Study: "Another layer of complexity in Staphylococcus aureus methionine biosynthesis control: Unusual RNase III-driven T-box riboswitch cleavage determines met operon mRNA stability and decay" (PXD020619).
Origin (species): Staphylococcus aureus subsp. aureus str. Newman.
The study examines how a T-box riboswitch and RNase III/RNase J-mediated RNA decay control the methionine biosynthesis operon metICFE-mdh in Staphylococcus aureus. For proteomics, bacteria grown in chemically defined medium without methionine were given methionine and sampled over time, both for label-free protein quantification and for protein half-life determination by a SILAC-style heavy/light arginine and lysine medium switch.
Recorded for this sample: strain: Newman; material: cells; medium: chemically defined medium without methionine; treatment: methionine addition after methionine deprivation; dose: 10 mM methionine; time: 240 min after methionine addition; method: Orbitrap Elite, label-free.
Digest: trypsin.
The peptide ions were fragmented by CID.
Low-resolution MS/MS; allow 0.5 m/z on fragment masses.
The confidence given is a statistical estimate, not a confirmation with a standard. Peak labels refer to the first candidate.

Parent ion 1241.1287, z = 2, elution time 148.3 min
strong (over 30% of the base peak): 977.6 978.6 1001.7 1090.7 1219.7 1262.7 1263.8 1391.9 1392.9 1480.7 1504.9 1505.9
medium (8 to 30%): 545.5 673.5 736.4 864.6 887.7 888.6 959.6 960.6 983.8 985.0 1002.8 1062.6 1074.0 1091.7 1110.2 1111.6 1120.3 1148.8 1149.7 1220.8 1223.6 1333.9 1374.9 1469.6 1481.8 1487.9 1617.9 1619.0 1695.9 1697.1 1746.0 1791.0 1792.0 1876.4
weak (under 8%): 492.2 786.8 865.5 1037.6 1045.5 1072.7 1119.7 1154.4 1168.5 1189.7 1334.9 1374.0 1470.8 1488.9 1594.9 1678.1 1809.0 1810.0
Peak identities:
- y5, 545.5
- y6, 673.5
- y7, 786.8
- y8, 887.7
- y9, 1001.7
- y10, 1148.8
- y11, 1262.7
- y12, 1391.9
- y13, 1504.9
- y14, 1617.9
- y15, 1746.0
- y19++, 1119.7
- b4, 492.2
- b6, 736.4
- b7, 864.6
- b8, 977.6
- b9, 1090.7
- b10, 1219.7
- b11, 1333.9
- b12, 1480.7
- b13, 1594.9
- b14, 1695.9
- b15, 1809.0
- y12-NH3, 1374.9
- y13-NH3, 1487.9
- b8-H2O, 959.6
- b8-NH3, 960.6
- b9-H2O, 1072.7
- b14-H2O, 1678.1
- b15-H2O, 1791.0
- b15-NH3, 1792.0
- a9, 1062.6
- b7 iso1, 865.5
- y8 iso1, 888.6
- b8 iso1, 978.6
- y9 iso1, 1002.8
- b9 iso1, 1091.7
- y10 iso1, 1149.7
- b10 iso1, 1220.8
- y11 iso1, 1263.8
- b11 iso1, 1334.9
- y12 iso1, 1392.9
- b12 iso1, 1481.8
- y13-NH3 iso1, 1488.9
- y13 iso1, 1505.9
- b14 iso1, 1697.1
- b15 iso1, 1810.0
Suggested sequence: (cam)-VSFTDEQLIENFNTLQDVLAK
Confidence: 0.70
Observed mass: 2480.243 Da